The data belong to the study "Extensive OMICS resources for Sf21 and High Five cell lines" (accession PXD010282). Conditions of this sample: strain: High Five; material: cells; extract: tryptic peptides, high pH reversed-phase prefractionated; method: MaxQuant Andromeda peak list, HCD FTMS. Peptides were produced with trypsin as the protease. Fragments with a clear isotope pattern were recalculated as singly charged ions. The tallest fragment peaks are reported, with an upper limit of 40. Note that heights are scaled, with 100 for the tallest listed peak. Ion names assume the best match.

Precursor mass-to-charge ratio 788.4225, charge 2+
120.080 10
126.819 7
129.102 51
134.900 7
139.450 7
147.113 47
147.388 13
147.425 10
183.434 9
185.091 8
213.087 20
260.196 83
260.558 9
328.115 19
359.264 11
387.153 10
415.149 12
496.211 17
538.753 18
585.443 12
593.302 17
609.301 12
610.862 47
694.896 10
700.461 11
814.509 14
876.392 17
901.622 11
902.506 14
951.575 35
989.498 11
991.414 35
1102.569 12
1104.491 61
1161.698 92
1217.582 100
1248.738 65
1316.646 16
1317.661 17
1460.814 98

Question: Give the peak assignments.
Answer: 129.102 = y1-H2O, 147.113 = y1, 185.091 = a2, 213.087 = b2, 260.196 = y2, 328.115 = b3, 359.264 = y3, 387.153 = a4, 415.149 = b4, 496.211 = b9 2+, 585.443 = y5, 609.301 = b11 2+, 700.461 = y6, 814.509 = y7, 876.392 = b8, 951.575 = y8, 991.414 = b9, 1104.491 = b10, 1161.698 = y10, 1217.582 = b11, 1248.738 = y11, 1316.646 = b12, 1460.814 = y13

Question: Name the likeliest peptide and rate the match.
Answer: DPDSPLHNDLLVLK, 0.99

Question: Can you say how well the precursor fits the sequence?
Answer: The mass error is 0.0 ppm, as the calculated m/z is 788.4225.

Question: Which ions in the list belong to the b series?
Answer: b2, b3, b4, b8, b9, b10, b11 and b12.

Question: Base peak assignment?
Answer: The ion at m/z 1217.582 is b11, corresponding to the first 11 residues (DPDSPLHNDLL), charge 1+.